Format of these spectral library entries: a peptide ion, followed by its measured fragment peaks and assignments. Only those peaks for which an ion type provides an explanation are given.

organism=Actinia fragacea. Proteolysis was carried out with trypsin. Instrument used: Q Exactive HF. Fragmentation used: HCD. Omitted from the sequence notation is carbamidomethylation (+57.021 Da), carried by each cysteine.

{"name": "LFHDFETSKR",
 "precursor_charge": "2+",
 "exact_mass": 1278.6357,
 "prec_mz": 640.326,
 "mz": [110.072, 120.081, 175.119, 233.165, 253.093, 257.141, 261.160, 285.135, 380.209, 390.246, 398.219, 400.162, 491.294, 501.244, 510.249, 513.246, 583.783, 620.336, 631.321, 631.823, 767.404, 864.423, 865.409, 882.431, 1019.490],
 "height": [506, 120, 200, 187, 226, 22, 32, 100, 61, 28, 188, 66, 106, 79, 999, 70, 229, 95, 28, 30, 341, 29, 34, 583, 236],
 "ann": ["H immonium", "F immonium", "y_1", "a_2", "internal HD", "internal FH-CO", "b_2", "internal FH", "b_3-H2O", "y_3", "b_3", "internal FHD", "y_4", "y_8-H2O++", "y_8++", "b_4", "y_9++", "y_5", "prec-H2O++", "prec-H2O++ iso1", "y_6", "y_7-H2O", "y_7-NH3", "y_7", "y_8"]}
Match confidence: 99%